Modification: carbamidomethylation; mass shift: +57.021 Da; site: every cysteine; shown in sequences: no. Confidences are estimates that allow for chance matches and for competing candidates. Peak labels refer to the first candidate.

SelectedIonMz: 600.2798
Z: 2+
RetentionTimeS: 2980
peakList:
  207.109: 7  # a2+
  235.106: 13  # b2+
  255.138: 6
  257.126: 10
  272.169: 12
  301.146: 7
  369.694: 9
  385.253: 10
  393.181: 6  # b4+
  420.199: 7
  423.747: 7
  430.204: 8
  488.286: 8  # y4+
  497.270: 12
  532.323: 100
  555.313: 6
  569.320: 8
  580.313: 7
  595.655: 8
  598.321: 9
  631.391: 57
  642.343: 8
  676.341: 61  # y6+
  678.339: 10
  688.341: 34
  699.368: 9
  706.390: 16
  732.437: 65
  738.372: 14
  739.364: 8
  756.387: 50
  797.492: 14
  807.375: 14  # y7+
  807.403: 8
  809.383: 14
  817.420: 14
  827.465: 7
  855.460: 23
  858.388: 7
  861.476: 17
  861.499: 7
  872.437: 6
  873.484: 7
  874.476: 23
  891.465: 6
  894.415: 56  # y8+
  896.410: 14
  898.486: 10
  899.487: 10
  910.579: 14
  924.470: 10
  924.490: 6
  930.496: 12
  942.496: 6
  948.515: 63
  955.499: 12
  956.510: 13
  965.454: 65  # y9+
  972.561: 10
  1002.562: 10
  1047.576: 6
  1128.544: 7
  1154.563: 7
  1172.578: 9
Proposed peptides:
1. SFASMGMLEAR	0.99
Theoretical neutral mass: 1198.5475 Da
Error: -2.0 ppm
Bonds covered: 5 of 10
From protein: Dipeptidyl peptidase 1 (CTSC, P53634)
Residues: 260-270
Organism: Homo sapiens
Observed mass: 1198.545 Da
Termini: one end was not made by the enzyme
Order taken from the database: S1-F2, G6-M7, L8-R11

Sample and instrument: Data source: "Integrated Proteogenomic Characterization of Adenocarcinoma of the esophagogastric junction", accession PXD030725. The origin of the sample is Homo sapiens. Experimental condition: material: esophagogastric junction tissue. The digestion used trypsin. Instrument | autoflex.